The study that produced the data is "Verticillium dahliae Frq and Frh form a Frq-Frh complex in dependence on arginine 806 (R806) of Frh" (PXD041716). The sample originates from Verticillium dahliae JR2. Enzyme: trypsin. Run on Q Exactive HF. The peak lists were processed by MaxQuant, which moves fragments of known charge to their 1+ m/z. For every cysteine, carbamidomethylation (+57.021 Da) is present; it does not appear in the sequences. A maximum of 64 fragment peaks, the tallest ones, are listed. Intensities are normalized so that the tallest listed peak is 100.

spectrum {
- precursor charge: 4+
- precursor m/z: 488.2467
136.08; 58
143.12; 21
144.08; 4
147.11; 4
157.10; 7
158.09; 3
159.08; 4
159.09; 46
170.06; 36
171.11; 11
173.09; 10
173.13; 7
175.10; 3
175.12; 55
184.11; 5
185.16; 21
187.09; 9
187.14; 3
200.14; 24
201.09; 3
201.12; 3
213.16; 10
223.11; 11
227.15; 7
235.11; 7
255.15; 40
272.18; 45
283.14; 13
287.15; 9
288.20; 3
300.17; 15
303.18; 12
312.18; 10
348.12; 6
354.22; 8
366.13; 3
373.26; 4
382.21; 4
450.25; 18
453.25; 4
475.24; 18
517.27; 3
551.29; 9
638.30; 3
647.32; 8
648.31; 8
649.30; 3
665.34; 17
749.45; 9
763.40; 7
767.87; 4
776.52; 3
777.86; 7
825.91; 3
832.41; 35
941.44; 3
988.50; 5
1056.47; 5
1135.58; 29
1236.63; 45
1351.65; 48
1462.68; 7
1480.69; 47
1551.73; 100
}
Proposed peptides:
  WLVAEDTFRPPYYHR [99%]
Mods: none
Theoretical neutral mass: 1948.9584 Da
Intensity explained: 65%
Bond coverage: 12 of 14
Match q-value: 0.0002
Annotated peaks: y1 = 175.12, y2 = 312.18, y3 = 475.24, y4 = 638.30, y6 = 832.41, y7 = 988.50, y8 = 1135.58, y9 = 1236.63, y10 = 1351.65, y11 = 1480.69, y12 = 1551.73, y13(2+) = 825.91, b2 = 300.17, y1-NH3 = 158.09, y11-H2O = 1462.68, a2 = 272.18, int VA-CO = 143.12, int VA = 171.11, int AE-CO = 173.09, int LV-CO = 185.16, int AE = 201.09, int LV = 213.16, imm(Y) = 136.08, imm(W) = 159.09